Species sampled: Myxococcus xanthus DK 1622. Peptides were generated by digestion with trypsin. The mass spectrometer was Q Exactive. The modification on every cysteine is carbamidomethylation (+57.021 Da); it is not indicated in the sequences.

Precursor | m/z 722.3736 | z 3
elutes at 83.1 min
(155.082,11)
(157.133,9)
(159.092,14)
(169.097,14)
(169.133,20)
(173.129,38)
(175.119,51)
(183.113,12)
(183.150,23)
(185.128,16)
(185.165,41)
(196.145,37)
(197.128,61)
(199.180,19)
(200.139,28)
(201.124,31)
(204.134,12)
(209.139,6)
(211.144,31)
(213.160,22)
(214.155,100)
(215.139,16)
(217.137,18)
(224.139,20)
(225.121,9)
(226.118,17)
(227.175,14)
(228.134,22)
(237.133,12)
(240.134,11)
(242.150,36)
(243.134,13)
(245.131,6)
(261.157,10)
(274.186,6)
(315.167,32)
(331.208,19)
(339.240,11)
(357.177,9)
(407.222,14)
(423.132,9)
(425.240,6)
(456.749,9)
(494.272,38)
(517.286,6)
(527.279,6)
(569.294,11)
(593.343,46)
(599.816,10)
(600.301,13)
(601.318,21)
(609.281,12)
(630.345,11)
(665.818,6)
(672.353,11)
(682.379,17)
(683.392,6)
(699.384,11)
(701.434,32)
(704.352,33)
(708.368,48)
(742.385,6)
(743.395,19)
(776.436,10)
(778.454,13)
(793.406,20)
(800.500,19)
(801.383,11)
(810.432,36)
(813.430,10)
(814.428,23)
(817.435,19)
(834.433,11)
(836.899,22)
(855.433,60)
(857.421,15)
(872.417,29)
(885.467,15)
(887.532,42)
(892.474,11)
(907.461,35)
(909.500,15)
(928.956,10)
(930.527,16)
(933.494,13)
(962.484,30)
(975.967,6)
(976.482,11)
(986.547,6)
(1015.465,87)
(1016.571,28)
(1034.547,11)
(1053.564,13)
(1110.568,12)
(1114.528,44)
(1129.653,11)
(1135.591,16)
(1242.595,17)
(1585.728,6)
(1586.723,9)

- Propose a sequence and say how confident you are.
  QLPLKDDLQVCFDVYGVR - confident, 99%

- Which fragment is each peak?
  m/z 214.155: a2
m/z 1015.465: y8
m/z 855.433: y7
m/z 175.119: y1
m/z 708.368: y6
m/z 593.343: y5
m/z 1114.528: y9
m/z 494.272: y4
m/z 810.432: b7
m/z 242.150: b2
m/z 962.484: y16(2+)
m/z 793.406: b7-17
m/z 224.139: b2-18
m/z 331.208: y3
m/z 1242.595: y10
m/z 682.379: int PLKDDL
m/z 857.421: y14(2+)
m/z 569.294: int PLKDD
m/z 1034.547: b9-17
m/z 339.240: int PLK
m/z 423.132: int CFD
m/z 1586.723: y13+i
m/z 357.177: int DLQ
m/z 225.121: b2-17
m/z 274.186: y2
m/z 517.286: b9-18(2+)
m/z 1585.728: y13

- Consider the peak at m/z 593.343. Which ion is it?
  Peak m/z 593.343 -> y5: the last 5 residues (VYGVR), charge 1+.